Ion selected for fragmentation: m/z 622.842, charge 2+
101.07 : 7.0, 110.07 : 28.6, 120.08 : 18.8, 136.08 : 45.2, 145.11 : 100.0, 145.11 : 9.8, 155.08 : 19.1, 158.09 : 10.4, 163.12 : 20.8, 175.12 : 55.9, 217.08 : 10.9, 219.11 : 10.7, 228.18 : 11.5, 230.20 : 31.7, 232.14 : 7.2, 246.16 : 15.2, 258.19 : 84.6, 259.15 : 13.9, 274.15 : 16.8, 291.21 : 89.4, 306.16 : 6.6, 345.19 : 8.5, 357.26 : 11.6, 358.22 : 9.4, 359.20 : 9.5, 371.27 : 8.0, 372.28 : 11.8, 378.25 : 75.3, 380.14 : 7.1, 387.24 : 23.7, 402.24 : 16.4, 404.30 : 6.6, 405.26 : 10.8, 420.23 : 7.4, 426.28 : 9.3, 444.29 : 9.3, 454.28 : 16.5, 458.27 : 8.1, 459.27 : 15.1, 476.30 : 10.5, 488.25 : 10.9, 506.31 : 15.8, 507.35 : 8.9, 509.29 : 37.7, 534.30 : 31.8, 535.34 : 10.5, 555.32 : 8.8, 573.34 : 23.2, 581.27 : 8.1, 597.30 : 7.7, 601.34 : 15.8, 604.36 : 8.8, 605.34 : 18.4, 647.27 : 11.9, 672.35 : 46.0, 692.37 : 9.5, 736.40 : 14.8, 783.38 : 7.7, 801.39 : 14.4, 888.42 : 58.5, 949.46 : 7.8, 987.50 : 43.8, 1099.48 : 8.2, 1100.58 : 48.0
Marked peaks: 291.21 [y(1) +K[iTRAQ4plex]]; 378.25 [y(2) +S]; 509.29 [y(3) +M]; 672.35 [y(4) +Y]; 801.39 [y(5) +E]; 888.42 [y(6) +S]; 987.50 [y(7) +V]; 258.19 [b(1) +[iTRAQ4plex]-L]; 357.26 [b(2) +V]; 444.29 [b(3) +S]; 573.34 [b(4) +E]; 736.40 [b(5) +Y]; 783.38 [y(5)-H2O]; 426.28 [b(3)-H2O]; 555.32 [b(4)-H2O]; 230.20 [a(1)]; 217.08 [int SE]; 380.14 [int SEY]; 136.08 [Imm-Y]; 145.11 [cleaved tag]
Plausible peptides:
1. [iTRAQ4plex]-LVSEYMSK[iTRAQ4plex] [confident]
Elemental formula: C50[13C]6H93N11[15N]2O16S
Calculated mass: 1243.6726 Da
Intensity explained: 53%
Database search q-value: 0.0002
Protein match: Alcohol dehydrogenase class-3 (Adh5, P28474)
Position in protein: 331-338
Precursor neutral mass: 1243.669 Da

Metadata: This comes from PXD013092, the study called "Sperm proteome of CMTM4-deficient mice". Material from Mus musculus was analysed. For digestion, trypsin was used. Instrument of acquisition: Q Exactive.